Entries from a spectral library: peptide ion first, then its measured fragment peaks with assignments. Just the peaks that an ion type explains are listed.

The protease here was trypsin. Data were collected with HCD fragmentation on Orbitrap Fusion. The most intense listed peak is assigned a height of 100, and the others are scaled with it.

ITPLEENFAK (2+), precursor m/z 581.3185
120.082 / 4 (immonium F)
129.103 / 8 (y1-H2O)
130.088 / 5 (y1-NH3)
147.114 / 14 (y1)
187.146 / 30 (a2)
197.131 / 5 (b2-H2O)
201.126 / 13 (y2-NH3)
215.142 / 24 (b2)
218.152 / 4 (y2)
340.192 / 5 (internal-PLE)
365.223 / 4 (y3)
469.237 / 4 (internal-PLEE)
474.251 / 100 (y8^2)
479.267 / 5 (y4)
524.777 / 5 (y9^2)
572.313 / 3 (prec-H2O^2)
583.278 / 4 (internal-PLEEN)
608.312 / 8 (y5)
719.345 / 4 (y6-H2O)
730.349 / 3 (internal-PLEENF)
737.356 / 34 (y6)
850.441 / 25 (y7)
947.495 / 45 (y8)
Posterior probability: 0.99

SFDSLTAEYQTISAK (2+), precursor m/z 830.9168
120.082 / 28 (immonium F)
136.076 / 20 (immonium Y)
147.115 / 32 (y1)
201.125 / 29 (y2-NH3)
207.115 / 65 (a2)
215.142 / 26 (internal-LT)
235.111 / 38 (b2)
305.185 / 55 (y3)
350.139 / 42 (b3)
418.272 / 20 (y4)
704.332 / 19 (b7-H2O)
810.445 / 33 (y7)
821.911 / 32 (prec-H2O^2)
939.491 / 71 (y8)
1010.520 / 68 (y9)
1111.574 / 100 (y10)
Posterior probability: 0.99

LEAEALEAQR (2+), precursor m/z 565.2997
175.121 / 60 (y1)
215.142 / 90 (a2)
243.137 / 70 (b2)
314.176 / 21 (b3)
374.221 / 20 (y3)
443.223 / 17 (b4)
503.263 / 27 (y4)
556.302 / 21 (prec-H2O^2)
616.350 / 35 (y5)
687.382 / 56 (y6)
816.433 / 32 (y7)
887.468 / 100 (y8)
1016.524 / 21 (y9)
Posterior probability: 0.90